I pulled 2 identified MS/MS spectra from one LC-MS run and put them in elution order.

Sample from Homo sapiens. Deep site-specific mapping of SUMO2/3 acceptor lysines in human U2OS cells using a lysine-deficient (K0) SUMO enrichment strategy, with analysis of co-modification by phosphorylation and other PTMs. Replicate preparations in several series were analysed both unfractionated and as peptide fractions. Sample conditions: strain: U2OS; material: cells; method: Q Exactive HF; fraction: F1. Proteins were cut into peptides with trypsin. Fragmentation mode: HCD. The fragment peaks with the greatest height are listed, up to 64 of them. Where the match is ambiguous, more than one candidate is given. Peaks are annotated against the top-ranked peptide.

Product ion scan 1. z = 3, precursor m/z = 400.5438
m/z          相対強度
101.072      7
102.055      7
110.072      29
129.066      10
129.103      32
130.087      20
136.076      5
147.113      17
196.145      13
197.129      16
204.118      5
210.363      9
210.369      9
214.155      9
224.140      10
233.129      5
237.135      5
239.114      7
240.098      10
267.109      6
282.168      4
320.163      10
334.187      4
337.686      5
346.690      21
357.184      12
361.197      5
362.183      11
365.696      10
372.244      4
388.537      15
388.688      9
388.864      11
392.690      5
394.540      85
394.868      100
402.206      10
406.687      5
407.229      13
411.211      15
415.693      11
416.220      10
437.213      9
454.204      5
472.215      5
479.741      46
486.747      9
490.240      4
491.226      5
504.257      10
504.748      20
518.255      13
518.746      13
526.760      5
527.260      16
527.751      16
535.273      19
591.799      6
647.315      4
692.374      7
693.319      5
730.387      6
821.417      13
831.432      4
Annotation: 147.113 (y(1)) | 407.229 (y(3)) | 204.118 (y(3)++) | 282.168 (y(4)++) | 692.374 (y(5)) | 346.690 (y(5)++) | 821.417 (y(6)) | 411.211 (y(6)++) | 479.741 (y(7)++) | 320.163 (y(7)+++) | 527.260 (b(8)++) | 129.103 (y(1)-H2O) | 130.087 (y(1)-NH3) | 337.686 (y(5)-H2O++) | 402.206 (y(6)-H2O++) | 224.140 (b(2)-H2O) | 361.197 (b(3)-H2O) | 362.183 (b(3)-NH3) | 490.240 (b(4)-H2O) | 491.226 (b(4)-NH3) | 388.688 (b(6)-NH3++) | 437.213 (b(7)-NH3++) | 518.255 (b(8)-H2O++) | 518.746 (b(8)-NH3++) | 101.072 (a(1)) | 214.155 (a(2)) | 394.540 (parent-H2O+++) | 394.868 (parent-NH3+++) | 239.114 (int(HE-CO)) | 267.109 (int(HE)) | 102.055 (imm E) | 110.072 (imm H) | 136.076 (imm Y)
Best match: QLHEERPYK (confidence 99%)

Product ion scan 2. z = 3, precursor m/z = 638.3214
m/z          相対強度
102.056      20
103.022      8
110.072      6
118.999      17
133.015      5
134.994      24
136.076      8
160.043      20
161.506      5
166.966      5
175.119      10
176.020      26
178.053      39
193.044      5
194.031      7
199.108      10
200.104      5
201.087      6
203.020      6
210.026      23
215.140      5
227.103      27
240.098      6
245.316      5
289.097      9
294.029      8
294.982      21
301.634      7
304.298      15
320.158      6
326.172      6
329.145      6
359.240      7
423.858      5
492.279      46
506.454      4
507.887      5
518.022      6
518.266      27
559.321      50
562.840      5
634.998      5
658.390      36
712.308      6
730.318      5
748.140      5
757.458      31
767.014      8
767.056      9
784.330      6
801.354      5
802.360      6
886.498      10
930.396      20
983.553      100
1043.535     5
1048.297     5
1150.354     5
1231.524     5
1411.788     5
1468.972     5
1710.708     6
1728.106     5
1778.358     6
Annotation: 175.119 (y(1)) | 359.240 (y(3)) | 559.321 (y(5)) | 658.390 (y(6)) | 757.458 (y(7)) | 886.498 (y(8)) | 983.553 (y(9)) | 492.279 (y(9)++) | 200.104 (b(2)) | 329.145 (b(3)) | 730.318 (b(6)) | 801.354 (b(7)) | 930.396 (b(8)) | 712.308 (b(6)-H2O) | 784.330 (b(7)-NH3) | 199.108 (int(EP-CO)) | 201.087 (int(AE)) | 227.103 (int(EP)) | 289.097 (int(C(cam)Q)) | 326.172 (int(PEV)) | 102.056 (imm E)
Best match: QAELC(cam)QAEPEVVAELAR (confidence 99%)